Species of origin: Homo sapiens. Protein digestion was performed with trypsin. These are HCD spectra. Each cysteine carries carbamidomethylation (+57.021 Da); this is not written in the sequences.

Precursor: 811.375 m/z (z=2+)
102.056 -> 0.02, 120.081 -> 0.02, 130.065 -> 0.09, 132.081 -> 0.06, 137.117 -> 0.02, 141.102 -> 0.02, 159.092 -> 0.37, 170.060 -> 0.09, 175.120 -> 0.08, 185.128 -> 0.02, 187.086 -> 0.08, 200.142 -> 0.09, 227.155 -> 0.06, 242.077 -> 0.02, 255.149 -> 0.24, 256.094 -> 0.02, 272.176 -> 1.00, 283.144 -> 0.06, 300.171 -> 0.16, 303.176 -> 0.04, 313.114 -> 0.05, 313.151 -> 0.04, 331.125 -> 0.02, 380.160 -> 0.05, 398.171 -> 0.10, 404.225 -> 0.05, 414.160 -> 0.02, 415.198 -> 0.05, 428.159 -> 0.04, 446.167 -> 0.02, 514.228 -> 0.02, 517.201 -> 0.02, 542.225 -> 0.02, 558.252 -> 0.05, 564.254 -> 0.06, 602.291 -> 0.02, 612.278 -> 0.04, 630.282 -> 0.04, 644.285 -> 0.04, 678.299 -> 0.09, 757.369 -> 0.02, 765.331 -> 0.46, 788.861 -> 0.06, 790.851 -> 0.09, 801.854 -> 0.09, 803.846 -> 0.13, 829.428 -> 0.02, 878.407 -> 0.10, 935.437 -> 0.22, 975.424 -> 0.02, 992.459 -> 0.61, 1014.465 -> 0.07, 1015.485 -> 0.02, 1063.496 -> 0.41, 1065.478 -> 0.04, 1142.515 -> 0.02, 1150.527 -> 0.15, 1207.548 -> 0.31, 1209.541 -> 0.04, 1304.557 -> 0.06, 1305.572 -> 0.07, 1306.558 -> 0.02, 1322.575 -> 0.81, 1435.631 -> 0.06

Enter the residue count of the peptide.
15 residues in total.

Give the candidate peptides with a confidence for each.
WIDGSAGGISNCTQR - 99%

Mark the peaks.
159.092 is immonium W, 175.120 is y1, 272.176 is a2, 300.171 is b2, 303.176 is y2, 331.125 is DGSA internal, 404.225 is y3, 415.198 is b3, 564.254 is y4, 602.291 is a6, 612.278 is b6-H2O, 630.282 is b6, 678.299 is y5, 765.331 is y6, 878.407 is y7, 935.437 is y8, 975.424 is y9-NH3, 992.459 is y9, 1063.496 is y10, 1150.527 is y11, 1207.548 is y12, 1304.557 is y13-H2O, 1305.572 is y13-H2O 13C, 1322.575 is y13

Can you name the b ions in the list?
b2, b3 and b6.

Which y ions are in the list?
y1, y2, y3, y4, y5, y6, y7, y8, y9, y10, y11, y12 and y13.